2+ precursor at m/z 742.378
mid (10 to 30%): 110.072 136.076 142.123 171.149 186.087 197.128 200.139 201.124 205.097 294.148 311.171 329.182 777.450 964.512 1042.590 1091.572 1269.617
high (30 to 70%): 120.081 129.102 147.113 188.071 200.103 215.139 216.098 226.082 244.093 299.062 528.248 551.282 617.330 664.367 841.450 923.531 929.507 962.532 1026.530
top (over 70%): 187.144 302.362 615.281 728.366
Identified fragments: y1+ (147.113), y2+ (294.148), y4+ (528.248), y5+ (615.281), y6+ (728.366), y7+ (841.450), y9+ (1026.530), y11+ (1269.617), b2+ (215.139), b3+ (329.182), y1-H2O+ (129.102), y5-CH4SO+ (551.282), y6-CH4SO+ (664.367), y7-CH4SO+ (777.450), y9-CH4SO+ (962.532), y10-CH4SO+ (1091.572), b2-H2O+ (197.128), b3-H2O+ (311.171), a2+ (187.144), GQ internal (186.087), LS internal (201.124), TN internal (216.098), NE-H2O internal (226.082), NE internal (244.093), immonium F (120.081)
Peptide candidates:
* LTNEGQILSSFM(ox)K: 99%
Modified residues: oxidation on M12; Elemental formula: C64H106N16O22S; Theoretical neutral mass: 1482.7388 Da; Bond coverage: 9 of 12; Observed mass: 1482.741 Da

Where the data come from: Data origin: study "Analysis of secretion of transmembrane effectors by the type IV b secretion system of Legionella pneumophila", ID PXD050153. Taxonomy: Legionella pneumophila. Sucrose gradient membrane fractionation into 12 fractions, optional 8 M urea extraction, SDS-PAGE, in-gel trypsin/chymotrypsin digestion; Easy-nLC 1200 reversed phase 57 or 87 min gradient, Q Exactive HF data-dependent HCD. Proteolytic enzyme: trypsin. The data were collected using HCD fragmentation.